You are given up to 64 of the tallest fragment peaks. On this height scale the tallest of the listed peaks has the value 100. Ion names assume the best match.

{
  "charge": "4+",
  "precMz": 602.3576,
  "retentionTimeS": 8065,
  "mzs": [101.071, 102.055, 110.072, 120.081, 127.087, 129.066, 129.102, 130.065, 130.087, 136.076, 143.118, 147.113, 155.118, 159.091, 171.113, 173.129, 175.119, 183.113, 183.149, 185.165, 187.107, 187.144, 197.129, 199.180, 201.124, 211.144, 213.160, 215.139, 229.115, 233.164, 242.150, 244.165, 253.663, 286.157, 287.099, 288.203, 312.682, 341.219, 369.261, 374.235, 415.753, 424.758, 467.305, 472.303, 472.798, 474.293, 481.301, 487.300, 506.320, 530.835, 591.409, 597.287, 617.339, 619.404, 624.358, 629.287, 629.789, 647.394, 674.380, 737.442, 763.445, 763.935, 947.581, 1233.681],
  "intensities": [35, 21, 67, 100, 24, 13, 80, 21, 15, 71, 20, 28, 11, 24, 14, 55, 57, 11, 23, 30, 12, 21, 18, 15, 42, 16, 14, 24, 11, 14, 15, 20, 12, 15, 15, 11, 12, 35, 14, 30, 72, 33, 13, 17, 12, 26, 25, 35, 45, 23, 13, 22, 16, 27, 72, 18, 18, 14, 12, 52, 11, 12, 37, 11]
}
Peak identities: y1 175.12; y2 288.20; y4 487.30; y5 624.36; y5++ 312.68; y6 737.44; y8 947.58; y8++ 474.29; y11 1233.68; y11++ 617.34; b3 369.26; b4 506.32; b4++ 253.66; b5 619.40; b6++ 374.24; b7++ 424.76; b8++ 481.30; b9++ 530.84; b2-NH3++ 127.09; b7-H2O++ 415.75; a5 591.41; int(PL-CO) 183.15; int(LV-CO) 185.17; int(TL-CO) 187.14; int(TL-H2O) 197.13; int(PL) 211.14; int(LV) 213.16; int(TL) 215.14; int(LQ) 242.15; int(N(deam)GN) 287.10; immonium Q 101.07; immonium H 110.07
Assignment: RLVHLQTLVLN(deam)GNPLLHAQLR [0.75] / RLVHLQTLVLNGN(deam)PLLHAQLR [0.25]
These differ only in where the modification sits.
Precursor neutral mass: 2405.401 Da

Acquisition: The sample originates from Homo sapiens. Digestion protease: trypsin. Method used for fragmentation: HCD.